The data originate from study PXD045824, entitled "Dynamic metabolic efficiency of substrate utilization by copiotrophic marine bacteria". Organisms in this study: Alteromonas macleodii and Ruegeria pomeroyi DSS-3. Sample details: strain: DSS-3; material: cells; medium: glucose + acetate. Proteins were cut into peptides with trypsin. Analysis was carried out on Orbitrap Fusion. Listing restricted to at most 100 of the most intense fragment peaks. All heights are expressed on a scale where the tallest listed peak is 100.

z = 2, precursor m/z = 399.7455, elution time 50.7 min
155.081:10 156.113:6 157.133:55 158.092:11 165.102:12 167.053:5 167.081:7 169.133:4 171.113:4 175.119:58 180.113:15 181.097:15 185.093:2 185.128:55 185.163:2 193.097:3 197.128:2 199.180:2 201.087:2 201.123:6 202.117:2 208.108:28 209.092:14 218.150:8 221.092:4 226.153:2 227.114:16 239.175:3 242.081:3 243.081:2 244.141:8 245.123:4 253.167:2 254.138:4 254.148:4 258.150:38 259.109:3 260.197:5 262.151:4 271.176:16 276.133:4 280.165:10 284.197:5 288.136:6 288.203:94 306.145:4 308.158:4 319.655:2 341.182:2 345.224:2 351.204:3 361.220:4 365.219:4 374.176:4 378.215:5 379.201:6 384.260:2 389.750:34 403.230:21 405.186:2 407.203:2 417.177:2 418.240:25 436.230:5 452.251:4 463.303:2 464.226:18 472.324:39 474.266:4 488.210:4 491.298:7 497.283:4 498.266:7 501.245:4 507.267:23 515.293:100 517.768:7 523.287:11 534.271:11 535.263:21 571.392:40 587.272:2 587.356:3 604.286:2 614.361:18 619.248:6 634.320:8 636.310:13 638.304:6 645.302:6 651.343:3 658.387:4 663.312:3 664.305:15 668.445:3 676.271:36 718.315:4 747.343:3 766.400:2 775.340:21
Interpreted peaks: 175.119 [y1], 262.151 [y2], 361.220 [y3], 418.240 [y4], 515.293 [y5], 258.150 [y5++], 614.361 [y6], 185.128 [b2], 284.197 [b3], 158.092 [y1-NH3], 244.141 [y2-H2O], 245.123 [y2-NH3], 497.283 [y5-H2O], 498.266 [y5-NH3], 157.133 [a2], 254.148 [int(VPG)], 341.182 [int(PGVS)]
ID: AIVPGVSR [99%]
Monoisotopic mass: 797.4759 Da
Mass error: +0.6 ppm
Share of listed intensity explained: 34%
Bond coverage: 6 of 7
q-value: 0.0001
From protein: Uncharacterized protein (SPO2724, Q5LPX2)
Position in protein: 338-345
Measured neutral mass: 797.476 Da
Probable co-eluting peptide: SRYGAEMDIR [z=3] - 288.203 [y2], 403.230 [y3], 407.203 [b3], 464.226 [b4], 534.271 [y4], 535.263 [b5], 663.312 [y5], 664.305 [b6]